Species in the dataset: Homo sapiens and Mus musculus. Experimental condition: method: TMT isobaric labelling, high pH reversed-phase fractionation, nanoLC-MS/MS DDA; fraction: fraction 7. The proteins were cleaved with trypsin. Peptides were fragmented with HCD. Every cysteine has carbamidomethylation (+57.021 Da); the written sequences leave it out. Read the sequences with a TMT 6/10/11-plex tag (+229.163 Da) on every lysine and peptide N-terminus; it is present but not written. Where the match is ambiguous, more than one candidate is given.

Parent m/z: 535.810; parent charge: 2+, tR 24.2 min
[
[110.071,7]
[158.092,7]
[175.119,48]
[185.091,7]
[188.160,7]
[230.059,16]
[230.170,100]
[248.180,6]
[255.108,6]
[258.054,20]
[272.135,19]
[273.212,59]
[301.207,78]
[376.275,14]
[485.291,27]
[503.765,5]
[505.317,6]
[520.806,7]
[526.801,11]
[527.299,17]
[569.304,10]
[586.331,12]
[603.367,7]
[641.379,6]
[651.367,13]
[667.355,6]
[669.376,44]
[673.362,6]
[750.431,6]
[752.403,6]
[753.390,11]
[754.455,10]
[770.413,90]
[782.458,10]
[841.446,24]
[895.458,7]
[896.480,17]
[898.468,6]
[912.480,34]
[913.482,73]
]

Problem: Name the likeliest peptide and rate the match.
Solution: {"APSPSINR": 0.99}

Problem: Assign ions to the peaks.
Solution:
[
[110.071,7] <?>
[158.092,7] <y1-NH3>
[175.119,48] <y1>
[185.091,7] <internal PS>
[188.160,7] <?>
[230.059,16] <?>
[230.170,100] <whole tag>
[248.180,6] <?>
[255.108,6] <?>
[258.054,20] <?>
[272.135,19] <y2-NH3>
[273.212,59] <a1>
[301.207,78] <b1>
[376.275,14] <?>
[485.291,27] <b3>
[503.765,5] <?>
[505.317,6] <?>
[520.806,7] <?>
[526.801,11] <prec-H2O^2>
[527.299,17] <prec-NH3^2>
[569.304,10] <y5-NH3>
[586.331,12] <y5>
[603.367,7] <?>
[641.379,6] <a5>
[651.367,13] <b5-H2O>
[667.355,6] <?>
[669.376,44] <b5>
[673.362,6] <y6>
[750.431,6] <?>
[752.403,6] <y7-H2O>
[753.390,11] <y7-NH3>
[754.455,10] <?>
[770.413,90] <y7>
[782.458,10] <b6>
[841.446,24] <?>
[895.458,7] <?>
[896.480,17] <?>
[898.468,6] <?>
[912.480,34] <?>
[913.482,73] <?>
]

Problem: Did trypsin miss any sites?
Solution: Zero.

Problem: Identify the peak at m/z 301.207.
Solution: Peak m/z 301.207 -> b1: the first residue (A), charge 1+.